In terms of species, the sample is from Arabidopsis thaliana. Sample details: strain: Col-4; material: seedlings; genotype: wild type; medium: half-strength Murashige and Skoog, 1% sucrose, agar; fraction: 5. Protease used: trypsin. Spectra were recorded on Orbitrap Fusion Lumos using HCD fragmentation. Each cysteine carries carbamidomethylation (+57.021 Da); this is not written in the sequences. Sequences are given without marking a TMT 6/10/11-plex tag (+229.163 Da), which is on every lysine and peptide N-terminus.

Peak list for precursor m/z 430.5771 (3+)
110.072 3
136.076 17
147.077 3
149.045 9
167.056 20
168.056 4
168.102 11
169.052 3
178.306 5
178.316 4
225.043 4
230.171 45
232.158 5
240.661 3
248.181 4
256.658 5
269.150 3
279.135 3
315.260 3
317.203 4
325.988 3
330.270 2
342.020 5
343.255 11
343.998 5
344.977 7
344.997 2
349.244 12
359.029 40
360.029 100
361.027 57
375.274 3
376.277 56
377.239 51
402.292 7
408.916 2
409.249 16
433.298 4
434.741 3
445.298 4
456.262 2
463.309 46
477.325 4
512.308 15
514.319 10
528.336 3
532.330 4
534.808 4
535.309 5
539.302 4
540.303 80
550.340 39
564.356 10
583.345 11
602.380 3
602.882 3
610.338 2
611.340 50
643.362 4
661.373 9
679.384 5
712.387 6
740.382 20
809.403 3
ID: FYAESSK [0.99]
Mods: only the fixed ones | Mass error: +2.0 ppm | Matched intensity: 54% | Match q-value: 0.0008 | Observed mass: 1288.709 Da
Marked peaks: Y immonium = 136.076; tag ion = 230.171; y2++ = 232.158; a1+ = 349.244; y1+ = 376.277; b1+ = 377.239; y2-H2O+ = 445.298; y2+ = 463.309; a2+ = 512.308; y3-H2O+ = 532.330; b2+ = 540.303; y3+ = 550.340; a3+ = 583.345; b3+ = 611.340; y4-H2O+ = 661.373; y4+ = 679.384; a4+ = 712.387; b4+ = 740.382; b5-H2O+ = 809.403